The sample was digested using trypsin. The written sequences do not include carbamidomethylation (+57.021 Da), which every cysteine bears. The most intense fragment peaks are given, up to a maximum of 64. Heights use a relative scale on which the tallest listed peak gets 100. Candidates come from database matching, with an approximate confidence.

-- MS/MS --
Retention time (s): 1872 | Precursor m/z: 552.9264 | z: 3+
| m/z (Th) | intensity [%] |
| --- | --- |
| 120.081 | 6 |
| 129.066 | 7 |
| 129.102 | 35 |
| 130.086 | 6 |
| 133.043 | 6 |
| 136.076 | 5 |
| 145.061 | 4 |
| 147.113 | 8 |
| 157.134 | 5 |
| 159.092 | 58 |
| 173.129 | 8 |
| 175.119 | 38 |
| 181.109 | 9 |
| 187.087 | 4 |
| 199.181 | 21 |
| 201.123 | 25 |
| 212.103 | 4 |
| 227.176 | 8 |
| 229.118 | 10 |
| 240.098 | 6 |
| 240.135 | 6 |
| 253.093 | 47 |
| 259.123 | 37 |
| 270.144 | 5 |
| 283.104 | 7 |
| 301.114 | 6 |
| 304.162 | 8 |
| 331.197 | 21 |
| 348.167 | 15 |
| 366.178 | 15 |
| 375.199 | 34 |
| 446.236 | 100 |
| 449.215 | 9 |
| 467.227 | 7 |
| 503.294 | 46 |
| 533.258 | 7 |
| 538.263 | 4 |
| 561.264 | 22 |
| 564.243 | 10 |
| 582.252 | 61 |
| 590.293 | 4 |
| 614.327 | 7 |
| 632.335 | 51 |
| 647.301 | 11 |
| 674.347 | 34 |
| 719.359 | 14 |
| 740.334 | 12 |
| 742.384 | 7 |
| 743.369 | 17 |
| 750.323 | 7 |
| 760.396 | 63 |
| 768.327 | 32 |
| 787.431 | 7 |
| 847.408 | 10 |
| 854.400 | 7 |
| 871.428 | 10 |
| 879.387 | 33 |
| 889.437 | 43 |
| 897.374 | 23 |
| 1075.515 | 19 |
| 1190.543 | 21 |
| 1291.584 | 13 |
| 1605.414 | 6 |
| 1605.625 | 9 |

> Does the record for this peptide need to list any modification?
No.

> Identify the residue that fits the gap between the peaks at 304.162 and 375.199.
The two peaks differ by 71.037; this matches alanine (A), residue mass 71.037.

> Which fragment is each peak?
175.119: y1
304.162: y2
375.199: y3
503.294: y4
632.335: y5
760.396: y6
889.437: y7
1075.515: y8
538.263: y8(2+)
1190.543: y9
1291.584: y10
253.093: b2
366.178: b3
467.227: b4
582.252: b5
768.327: b6
897.374: b7
614.327: y5-18
742.384: y6-18
743.369: y6-17
871.428: y7-18
348.167: b3-18
449.215: b4-18
564.243: b5-18
750.323: b6-18
740.334: a6
201.123: internal DI-28
229.118: internal DI
159.092: imm(W)

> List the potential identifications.
HDITDWEQEKAER
Confidence: 99%

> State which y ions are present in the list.
y1, y2, y3, y4, y5, y6, y7, y8, y9 and y10.

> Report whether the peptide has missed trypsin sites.
Yes, 1; the enzyme did not cut after K10.